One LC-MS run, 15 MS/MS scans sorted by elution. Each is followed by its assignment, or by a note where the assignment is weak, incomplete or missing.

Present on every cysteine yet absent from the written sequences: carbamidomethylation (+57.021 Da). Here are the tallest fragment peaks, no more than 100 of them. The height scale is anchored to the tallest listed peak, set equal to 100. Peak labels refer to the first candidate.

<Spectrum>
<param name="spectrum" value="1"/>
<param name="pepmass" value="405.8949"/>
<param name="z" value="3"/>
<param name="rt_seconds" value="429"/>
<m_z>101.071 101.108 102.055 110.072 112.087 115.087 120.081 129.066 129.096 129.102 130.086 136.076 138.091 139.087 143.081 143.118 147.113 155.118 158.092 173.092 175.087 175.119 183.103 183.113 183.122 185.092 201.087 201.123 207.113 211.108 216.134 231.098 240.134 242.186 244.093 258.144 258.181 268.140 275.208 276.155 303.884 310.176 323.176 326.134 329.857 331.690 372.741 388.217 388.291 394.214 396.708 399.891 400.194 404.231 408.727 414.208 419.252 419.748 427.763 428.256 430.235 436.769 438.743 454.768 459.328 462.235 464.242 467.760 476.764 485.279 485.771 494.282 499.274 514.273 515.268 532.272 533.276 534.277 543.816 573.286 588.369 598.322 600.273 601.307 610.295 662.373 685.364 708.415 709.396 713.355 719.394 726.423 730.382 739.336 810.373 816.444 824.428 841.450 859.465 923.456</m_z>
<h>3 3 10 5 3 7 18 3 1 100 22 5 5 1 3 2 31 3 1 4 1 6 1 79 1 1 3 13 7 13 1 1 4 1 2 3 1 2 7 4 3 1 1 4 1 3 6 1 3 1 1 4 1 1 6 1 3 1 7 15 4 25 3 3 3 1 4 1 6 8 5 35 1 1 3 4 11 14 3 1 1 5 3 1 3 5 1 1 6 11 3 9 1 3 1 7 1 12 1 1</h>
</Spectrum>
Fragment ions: y1 at 147.113 | y2 at 275.208 | y3 at 388.291 | y4 at 459.328 | y5 at 588.369 | y6^2 at 372.741 | y7^2 at 436.769 | y8^2 at 494.282 | y8^3 at 329.857 | y9^2 at 543.816 | y1-H2O at 129.102 | y1-NH3 at 130.086 | y2-NH3 at 258.181 | y7-H2O^2 at 427.763 | y7-NH3^2 at 428.256 | y8-H2O^2 at 485.279 | y8-NH3^2 at 485.771 | b2-H2O at 211.108 | b3-H2O at 326.134 | b5-H2O at 610.295 | b6-H2O at 739.336 | b7-H2O at 810.373 | b8-H2O at 923.456 | b8-H2O^2 at 462.235 | a1 at 102.055 | a2 at 201.123 | precursor-H2O^3 at 399.891 | internal-DQR at 400.194 | internal-QRE at 414.208 | imm. Q at 101.071 | imm. K at 101.108 | imm. R-NH3 at 112.087
Rank 1: EVDQREALKK
Assignment confidence: firm, 99%
Modified residues: none | Error: +0.8 ppm | Matched intensity: 51% | Species: Homo sapiens

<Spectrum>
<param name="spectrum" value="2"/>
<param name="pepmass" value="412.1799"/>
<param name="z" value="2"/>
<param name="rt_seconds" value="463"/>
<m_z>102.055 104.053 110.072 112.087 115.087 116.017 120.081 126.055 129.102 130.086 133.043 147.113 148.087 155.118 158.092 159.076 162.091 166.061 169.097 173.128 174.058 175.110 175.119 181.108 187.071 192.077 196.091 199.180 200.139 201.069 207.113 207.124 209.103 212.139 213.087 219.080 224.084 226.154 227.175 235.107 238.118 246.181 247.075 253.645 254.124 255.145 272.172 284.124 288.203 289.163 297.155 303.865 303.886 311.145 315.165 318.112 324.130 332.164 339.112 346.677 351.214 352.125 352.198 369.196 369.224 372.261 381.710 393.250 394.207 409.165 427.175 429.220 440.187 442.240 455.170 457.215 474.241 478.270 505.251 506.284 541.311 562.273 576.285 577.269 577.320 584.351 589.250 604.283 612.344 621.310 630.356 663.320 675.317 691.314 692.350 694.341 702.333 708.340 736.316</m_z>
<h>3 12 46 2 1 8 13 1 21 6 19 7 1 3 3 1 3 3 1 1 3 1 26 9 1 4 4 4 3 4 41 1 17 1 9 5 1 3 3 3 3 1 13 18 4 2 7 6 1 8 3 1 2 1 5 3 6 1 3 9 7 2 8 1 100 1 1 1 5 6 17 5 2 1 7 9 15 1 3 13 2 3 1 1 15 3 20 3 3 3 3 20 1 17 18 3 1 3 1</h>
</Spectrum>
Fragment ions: none
Rank 1: no confident match
Several fragments fit a peptide of similar m/z: MDAHPPR (2+), giving y1 at 175.119 | b2 at 247.075 | y2 at 272.172 | b3 at 318.112 | y3 at 369.224 | b4 at 455.170 | y4 at 506.284 | y5 at 577.320 | y6 at 692.350

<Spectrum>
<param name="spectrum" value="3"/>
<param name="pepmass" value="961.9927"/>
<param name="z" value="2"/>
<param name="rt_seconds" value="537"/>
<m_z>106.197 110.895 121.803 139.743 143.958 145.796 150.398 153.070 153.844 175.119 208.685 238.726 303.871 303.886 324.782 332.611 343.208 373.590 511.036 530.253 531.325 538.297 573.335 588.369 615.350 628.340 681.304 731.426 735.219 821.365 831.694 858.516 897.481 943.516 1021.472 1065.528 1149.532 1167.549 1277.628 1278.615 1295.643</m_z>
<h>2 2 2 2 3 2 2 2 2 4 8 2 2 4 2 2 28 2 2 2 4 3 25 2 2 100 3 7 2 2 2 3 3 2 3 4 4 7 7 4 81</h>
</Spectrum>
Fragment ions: none
Rank 1: no confident match

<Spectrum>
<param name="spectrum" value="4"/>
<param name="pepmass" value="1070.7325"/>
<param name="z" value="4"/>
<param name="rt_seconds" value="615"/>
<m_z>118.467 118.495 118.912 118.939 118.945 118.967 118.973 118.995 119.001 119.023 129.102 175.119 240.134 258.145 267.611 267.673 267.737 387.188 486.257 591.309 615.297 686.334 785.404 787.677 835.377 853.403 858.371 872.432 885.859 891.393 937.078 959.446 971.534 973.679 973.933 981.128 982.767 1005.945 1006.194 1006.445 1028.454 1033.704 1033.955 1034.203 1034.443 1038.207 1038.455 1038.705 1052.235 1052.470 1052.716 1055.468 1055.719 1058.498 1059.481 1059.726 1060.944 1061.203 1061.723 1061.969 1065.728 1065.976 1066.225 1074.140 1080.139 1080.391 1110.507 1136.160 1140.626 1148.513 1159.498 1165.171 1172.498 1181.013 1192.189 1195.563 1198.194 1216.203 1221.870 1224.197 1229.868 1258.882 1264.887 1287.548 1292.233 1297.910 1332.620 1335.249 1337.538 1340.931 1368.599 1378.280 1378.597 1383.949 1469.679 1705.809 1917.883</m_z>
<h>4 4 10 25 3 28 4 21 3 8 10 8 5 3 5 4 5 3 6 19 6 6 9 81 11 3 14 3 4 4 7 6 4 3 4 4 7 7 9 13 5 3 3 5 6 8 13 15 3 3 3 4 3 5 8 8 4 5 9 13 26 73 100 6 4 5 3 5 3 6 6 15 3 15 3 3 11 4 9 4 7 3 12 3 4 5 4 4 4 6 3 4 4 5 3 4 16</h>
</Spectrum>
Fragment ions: none
Rank 1: no confident match

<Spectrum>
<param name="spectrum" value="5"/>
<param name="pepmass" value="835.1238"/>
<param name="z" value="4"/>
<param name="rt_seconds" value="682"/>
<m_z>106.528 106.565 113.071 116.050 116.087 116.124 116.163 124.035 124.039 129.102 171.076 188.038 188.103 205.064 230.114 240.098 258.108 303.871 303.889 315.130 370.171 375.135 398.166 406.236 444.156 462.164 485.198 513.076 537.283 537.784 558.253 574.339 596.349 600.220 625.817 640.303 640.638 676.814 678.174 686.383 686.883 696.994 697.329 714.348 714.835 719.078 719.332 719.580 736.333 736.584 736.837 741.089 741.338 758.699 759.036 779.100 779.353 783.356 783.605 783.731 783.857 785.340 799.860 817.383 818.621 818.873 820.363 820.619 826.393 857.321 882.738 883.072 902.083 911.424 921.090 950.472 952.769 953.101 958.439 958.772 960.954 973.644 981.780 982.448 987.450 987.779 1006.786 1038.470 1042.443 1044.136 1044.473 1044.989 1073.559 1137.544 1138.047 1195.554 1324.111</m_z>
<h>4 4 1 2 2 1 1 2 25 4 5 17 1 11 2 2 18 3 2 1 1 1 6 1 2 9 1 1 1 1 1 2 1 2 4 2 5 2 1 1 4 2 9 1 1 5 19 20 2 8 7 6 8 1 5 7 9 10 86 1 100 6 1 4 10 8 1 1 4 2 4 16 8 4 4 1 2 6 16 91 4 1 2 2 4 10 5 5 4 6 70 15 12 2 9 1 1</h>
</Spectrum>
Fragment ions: none
Rank 1: no reliable match

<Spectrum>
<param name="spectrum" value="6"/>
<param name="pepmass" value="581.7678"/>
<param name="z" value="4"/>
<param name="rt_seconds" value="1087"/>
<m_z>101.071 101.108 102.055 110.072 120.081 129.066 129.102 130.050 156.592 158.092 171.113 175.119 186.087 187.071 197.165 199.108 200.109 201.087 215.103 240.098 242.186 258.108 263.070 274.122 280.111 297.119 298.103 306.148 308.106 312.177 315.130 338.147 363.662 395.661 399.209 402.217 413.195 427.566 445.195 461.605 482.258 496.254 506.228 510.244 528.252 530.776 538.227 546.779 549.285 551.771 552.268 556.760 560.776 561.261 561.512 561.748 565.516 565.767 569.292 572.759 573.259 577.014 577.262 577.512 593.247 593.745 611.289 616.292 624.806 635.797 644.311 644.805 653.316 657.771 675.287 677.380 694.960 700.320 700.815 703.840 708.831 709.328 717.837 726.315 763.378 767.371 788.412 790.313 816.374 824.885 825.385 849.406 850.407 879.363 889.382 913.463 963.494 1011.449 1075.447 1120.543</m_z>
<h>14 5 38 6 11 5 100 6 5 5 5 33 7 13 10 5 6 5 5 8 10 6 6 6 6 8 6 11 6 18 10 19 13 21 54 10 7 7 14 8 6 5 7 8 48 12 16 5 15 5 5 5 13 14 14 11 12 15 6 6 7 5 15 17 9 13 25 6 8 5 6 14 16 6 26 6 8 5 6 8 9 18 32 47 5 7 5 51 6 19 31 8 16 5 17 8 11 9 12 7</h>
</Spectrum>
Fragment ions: none
Rank 1: unassigned

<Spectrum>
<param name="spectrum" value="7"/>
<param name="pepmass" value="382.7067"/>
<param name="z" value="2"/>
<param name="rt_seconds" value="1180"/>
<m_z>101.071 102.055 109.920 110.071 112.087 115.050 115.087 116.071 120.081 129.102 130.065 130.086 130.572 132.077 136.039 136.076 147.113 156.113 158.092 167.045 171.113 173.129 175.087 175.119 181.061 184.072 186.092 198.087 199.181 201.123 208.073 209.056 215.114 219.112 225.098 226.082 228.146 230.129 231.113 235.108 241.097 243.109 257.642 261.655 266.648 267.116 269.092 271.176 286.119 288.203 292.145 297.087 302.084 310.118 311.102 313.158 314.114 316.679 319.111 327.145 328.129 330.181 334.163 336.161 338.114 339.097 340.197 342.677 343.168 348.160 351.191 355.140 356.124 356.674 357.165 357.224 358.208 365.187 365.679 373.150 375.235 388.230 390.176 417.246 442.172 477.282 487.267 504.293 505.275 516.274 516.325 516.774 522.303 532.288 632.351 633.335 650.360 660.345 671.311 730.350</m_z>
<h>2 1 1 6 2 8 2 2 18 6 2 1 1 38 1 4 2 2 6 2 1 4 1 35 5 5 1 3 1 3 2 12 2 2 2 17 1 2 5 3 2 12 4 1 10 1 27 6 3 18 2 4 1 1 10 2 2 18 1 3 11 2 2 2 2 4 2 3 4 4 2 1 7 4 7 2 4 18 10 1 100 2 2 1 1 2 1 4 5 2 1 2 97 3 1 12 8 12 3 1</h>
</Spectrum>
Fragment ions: none
Rank 1: unassigned

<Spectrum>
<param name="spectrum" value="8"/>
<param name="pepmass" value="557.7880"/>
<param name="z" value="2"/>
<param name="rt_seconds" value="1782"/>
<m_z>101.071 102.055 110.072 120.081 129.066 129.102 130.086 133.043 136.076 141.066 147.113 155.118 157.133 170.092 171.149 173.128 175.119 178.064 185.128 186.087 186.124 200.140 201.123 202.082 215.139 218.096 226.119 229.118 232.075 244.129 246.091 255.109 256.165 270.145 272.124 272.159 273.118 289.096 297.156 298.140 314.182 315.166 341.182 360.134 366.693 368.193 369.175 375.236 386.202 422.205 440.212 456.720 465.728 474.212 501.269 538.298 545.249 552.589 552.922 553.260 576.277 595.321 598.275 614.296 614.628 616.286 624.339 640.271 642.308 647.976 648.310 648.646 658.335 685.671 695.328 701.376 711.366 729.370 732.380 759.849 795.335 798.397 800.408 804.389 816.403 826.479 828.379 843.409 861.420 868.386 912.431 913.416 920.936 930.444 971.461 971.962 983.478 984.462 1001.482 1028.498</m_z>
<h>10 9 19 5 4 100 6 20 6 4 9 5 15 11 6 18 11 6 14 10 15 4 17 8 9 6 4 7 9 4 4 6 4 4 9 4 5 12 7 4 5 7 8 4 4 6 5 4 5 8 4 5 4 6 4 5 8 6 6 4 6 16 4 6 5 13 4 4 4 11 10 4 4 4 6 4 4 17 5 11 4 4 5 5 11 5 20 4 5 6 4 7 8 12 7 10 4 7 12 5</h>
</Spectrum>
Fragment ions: none
Rank 1: unknown

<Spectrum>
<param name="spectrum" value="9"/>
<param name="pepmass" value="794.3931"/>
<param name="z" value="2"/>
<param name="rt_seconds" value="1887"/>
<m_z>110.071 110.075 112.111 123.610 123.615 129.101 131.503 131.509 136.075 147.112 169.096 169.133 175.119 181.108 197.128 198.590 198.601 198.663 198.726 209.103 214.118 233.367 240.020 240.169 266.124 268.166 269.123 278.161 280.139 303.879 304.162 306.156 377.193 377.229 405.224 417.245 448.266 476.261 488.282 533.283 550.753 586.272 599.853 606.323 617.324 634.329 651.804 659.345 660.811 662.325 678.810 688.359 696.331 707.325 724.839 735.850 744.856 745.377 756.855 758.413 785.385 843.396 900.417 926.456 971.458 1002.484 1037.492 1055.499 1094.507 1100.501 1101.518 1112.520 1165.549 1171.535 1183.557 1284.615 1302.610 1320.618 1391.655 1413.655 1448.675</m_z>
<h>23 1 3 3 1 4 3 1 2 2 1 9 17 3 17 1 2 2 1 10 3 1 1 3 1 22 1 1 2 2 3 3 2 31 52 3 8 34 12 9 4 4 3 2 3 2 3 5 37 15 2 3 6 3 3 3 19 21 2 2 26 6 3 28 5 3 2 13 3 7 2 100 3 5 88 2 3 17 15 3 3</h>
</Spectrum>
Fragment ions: none
Rank 1: no confident match

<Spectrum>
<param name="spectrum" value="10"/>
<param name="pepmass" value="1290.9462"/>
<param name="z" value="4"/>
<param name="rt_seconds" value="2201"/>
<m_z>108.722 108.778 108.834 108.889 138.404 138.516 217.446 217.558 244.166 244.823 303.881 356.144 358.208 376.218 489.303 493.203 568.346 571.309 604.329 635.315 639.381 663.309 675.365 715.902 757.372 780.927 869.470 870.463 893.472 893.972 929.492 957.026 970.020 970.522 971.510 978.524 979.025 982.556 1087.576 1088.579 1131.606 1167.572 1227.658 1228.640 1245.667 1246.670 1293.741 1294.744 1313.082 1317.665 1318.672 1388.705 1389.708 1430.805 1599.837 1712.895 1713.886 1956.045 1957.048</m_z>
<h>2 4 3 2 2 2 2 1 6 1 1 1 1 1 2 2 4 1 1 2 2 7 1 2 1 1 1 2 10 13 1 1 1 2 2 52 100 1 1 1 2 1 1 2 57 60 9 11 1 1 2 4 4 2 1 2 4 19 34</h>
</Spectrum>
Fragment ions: none
Rank 1: unassigned

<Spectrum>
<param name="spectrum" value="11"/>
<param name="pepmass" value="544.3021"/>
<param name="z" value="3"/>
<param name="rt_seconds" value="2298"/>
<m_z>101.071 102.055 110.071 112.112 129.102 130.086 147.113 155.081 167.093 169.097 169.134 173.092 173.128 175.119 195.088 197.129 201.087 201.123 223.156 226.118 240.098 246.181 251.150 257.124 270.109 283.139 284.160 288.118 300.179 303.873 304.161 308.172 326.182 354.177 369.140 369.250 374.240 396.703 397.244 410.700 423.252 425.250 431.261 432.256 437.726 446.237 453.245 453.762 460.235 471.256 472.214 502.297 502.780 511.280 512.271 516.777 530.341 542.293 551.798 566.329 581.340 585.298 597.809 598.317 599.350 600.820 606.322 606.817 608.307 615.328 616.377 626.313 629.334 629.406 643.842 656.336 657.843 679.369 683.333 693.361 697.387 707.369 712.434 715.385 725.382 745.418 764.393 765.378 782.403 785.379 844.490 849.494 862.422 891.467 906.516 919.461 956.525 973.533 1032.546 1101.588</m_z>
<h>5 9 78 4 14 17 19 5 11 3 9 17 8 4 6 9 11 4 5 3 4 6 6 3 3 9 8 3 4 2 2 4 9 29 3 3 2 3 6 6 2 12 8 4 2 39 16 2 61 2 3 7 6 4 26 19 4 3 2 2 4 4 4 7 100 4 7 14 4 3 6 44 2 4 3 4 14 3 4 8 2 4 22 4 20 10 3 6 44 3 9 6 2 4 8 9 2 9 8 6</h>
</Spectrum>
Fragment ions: none
Rank 1: unassigned

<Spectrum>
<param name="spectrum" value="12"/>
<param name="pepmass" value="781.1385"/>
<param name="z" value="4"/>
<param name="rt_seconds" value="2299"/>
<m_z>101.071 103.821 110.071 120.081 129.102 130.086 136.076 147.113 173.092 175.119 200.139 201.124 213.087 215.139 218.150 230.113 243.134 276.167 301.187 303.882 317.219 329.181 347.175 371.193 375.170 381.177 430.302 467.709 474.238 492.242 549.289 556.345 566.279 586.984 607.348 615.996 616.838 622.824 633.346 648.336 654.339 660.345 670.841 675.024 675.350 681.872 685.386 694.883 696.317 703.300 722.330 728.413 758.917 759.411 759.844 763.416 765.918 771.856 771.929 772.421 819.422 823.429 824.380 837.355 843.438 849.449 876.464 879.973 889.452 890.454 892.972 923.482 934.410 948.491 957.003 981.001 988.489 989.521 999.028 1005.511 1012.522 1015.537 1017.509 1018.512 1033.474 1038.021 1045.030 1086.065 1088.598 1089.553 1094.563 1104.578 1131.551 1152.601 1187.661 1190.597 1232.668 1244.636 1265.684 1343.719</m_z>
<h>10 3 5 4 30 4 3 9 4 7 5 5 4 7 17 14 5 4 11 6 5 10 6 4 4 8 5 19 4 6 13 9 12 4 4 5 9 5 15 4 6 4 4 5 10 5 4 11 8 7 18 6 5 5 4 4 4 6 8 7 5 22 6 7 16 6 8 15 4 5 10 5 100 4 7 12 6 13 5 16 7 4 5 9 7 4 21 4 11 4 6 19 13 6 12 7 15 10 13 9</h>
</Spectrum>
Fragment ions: none
Rank 1: unidentified

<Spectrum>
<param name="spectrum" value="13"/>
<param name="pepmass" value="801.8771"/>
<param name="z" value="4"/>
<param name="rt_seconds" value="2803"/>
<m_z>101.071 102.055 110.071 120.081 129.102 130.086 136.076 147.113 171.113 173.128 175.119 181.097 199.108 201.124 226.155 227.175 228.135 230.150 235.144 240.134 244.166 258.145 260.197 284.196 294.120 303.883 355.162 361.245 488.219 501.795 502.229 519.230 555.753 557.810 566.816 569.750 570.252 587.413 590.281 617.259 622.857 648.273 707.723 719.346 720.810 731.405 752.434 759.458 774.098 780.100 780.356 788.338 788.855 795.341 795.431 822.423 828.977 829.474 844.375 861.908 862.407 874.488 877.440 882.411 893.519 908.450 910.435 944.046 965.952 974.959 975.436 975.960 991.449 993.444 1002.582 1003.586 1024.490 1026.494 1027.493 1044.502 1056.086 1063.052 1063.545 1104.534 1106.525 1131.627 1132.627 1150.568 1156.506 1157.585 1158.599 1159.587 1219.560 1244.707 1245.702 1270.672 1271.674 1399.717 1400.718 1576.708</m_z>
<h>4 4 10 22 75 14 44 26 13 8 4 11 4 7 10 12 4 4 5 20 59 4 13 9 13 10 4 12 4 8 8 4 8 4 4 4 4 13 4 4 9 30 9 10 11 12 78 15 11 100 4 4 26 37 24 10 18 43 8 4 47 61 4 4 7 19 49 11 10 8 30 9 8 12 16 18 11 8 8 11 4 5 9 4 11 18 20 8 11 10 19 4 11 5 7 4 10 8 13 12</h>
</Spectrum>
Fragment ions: none
Rank 1: unknown

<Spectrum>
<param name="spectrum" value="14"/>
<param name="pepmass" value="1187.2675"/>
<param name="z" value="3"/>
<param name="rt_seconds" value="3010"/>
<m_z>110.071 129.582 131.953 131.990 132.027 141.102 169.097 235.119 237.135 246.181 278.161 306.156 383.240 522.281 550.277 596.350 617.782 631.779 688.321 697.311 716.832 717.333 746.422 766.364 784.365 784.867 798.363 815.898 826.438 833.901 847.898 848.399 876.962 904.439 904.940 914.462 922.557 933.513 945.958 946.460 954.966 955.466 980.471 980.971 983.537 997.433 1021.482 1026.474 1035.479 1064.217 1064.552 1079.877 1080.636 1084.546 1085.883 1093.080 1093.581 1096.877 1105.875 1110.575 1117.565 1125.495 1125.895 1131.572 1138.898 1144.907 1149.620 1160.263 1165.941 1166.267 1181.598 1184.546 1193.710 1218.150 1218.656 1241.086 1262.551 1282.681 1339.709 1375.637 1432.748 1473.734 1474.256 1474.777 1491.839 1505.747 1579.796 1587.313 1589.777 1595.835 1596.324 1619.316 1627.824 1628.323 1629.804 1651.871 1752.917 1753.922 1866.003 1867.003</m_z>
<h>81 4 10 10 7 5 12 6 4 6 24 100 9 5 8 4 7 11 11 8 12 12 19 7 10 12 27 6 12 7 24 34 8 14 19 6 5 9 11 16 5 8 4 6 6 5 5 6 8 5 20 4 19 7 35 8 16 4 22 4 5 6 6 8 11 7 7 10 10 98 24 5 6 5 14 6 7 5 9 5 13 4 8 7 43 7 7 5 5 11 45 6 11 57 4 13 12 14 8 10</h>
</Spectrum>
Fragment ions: none
Rank 1: none found

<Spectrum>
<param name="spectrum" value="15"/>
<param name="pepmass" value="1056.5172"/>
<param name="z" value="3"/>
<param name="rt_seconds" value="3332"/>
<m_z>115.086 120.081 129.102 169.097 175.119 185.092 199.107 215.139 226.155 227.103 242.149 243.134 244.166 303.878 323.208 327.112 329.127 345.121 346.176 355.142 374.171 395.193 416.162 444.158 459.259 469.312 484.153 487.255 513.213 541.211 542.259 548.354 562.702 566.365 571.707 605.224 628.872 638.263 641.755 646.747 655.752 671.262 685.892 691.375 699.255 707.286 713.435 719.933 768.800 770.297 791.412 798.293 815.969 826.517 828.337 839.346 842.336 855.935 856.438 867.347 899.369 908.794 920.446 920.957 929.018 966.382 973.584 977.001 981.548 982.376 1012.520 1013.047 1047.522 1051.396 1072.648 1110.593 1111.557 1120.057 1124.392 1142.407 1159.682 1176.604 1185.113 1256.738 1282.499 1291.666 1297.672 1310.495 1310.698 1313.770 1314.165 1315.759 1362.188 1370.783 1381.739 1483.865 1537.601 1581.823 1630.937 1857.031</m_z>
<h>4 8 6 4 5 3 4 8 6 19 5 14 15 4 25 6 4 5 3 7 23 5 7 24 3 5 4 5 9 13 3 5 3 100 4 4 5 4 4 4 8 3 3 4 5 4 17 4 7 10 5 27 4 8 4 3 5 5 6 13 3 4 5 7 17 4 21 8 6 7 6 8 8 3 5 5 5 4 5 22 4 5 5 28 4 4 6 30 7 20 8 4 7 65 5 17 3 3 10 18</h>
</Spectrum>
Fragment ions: none
Rank 1: no reliable match

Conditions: Source organism: Homo sapiens. The sample: material: right atrium biopsy; clinical group: mitral valve regurgitation; fraction: 7. Protease: trypsin. The instrument in this experiment was Q Exactive; ions were fragmented by HCD.